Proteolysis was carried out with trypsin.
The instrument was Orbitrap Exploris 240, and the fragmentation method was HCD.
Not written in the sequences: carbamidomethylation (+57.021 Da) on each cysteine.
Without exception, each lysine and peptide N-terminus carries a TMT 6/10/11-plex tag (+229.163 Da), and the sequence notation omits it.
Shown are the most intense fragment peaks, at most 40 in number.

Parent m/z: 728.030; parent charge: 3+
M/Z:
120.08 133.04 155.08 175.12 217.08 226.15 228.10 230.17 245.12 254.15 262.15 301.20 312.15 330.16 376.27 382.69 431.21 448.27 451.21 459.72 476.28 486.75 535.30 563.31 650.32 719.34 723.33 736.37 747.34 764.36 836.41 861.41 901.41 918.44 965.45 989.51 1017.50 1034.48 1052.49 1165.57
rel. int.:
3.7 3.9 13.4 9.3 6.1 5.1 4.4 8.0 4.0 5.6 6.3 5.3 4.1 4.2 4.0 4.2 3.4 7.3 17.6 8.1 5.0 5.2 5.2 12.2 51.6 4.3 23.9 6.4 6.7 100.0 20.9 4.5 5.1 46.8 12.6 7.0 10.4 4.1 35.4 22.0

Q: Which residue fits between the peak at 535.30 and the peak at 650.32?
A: Taking the difference yields 115.02, in agreement with aspartate (D), residue mass 115.03.

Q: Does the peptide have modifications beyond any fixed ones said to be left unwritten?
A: No.

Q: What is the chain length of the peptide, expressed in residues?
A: It has 18 residues.

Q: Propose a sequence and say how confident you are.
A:
#1 AFSDNPGVLSELCSTLSR 99%

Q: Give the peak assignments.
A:
y1 +R 175.12
y2 +S 262.15
y4 +TL 476.28
y5 +S 563.31
y6 +C 723.33
y7 +L 836.41
y8 +E 965.45
y9 +S 1052.49
y10 +L 1165.57
b1 +A 301.20
b2 +F 448.27
b3 +S 535.30
b4 +D 650.32
b5 +N 764.36
b6 +P 861.41
b7 +G 918.44
b8 +V 1017.50
y2-NH3 245.12
y9-H2O 1034.48
b5-NH3 747.34
b7-NH3 901.41
a5 736.37
a8 989.51
int(PG) 155.08
int(SE) 217.08
int(PGV) 254.15
int(LSE-H2O) 312.15
int(LSE) 330.16
Imm-F 120.08
Imm-C(cam) 133.04
whole tag 230.17

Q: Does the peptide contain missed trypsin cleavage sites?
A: None were missed.

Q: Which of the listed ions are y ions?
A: y1, y2, y4, y5, y6, y7, y8, y9 and y10.